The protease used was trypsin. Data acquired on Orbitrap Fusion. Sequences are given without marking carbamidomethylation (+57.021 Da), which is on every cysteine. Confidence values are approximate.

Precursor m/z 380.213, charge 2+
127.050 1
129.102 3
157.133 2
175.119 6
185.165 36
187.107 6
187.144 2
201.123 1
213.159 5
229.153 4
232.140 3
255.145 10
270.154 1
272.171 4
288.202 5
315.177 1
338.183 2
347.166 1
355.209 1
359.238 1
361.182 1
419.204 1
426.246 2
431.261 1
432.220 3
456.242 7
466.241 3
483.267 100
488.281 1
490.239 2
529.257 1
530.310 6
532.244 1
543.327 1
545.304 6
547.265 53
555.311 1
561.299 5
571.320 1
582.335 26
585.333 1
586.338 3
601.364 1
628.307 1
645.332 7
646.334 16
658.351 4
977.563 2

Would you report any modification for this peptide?
Reportable modification: yes; oxidation on M5.

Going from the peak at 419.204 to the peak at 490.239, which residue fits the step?
The spacing of 71.035 matches alanine (A), whose residue mass is 71.037.

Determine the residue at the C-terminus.
R, arginine.

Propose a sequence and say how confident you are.
LVGAM[Oxidation]PR 99%

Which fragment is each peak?
175.119,y1
272.171,y2
419.204,y3
490.239,y4
547.265,y5
646.334,y6
213.159,b2
255.145,y2-NH3
355.209,y3-CH4SO
426.246,y4-CH4SO
483.267,y5-CH4SO
582.335,y6-CH4SO
185.165,a2

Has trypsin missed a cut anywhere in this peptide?
None present.

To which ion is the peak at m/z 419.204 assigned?
It is y3 at m/z 419.204: the last 3 residues (MPR), charge 1+.

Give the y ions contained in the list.
y1, y2, y3, y4, y5 and y6.

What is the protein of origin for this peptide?
Malate dehydrogenase (mdh, A0A6N2SWQ8), residues 86 to 92; number of other genes with the same peptide: 1.